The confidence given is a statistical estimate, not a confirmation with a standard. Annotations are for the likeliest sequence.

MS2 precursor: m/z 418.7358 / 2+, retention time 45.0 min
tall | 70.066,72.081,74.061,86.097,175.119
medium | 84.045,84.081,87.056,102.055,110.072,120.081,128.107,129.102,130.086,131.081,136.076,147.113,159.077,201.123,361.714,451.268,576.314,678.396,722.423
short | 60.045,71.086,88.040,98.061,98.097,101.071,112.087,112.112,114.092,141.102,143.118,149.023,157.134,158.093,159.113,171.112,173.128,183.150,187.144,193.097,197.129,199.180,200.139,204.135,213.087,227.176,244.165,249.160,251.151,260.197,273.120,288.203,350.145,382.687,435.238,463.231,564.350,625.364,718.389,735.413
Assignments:
86.097	imm(L/I)
74.061	a1
175.119	y1
136.076	imm(Y)
87.056	imm(N)
131.081	a2
159.077	b2
451.268	y3
678.396	y5
288.203	y2
735.413	y6
564.350	y4
718.389	y6-17
273.120	b3
112.087	imm(R-17)
158.093	y1-17
Top hit: TGNLYLR, 0.99
Modifications: none
Elemental formula: C37H61N11O11
Monoisotopic mass: 835.4552 Da
Error: +2.2 ppm
Cleavages seen: 6 of 6
Species: Homo sapiens
Probable co-eluting peptide: LPDHLIK, charge 2, m/z 418.26; its peaks: y1 147.113, y2 260.197, b4 463.231, b5 576.314, y5 625.364, y6 722.423

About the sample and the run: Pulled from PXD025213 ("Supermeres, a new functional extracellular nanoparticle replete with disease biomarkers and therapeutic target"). Source organism: Homo sapiens. The peptides come from proteins digested with trypsin. Mass spectrometer Q Exactive Plus, fragmentation HCD.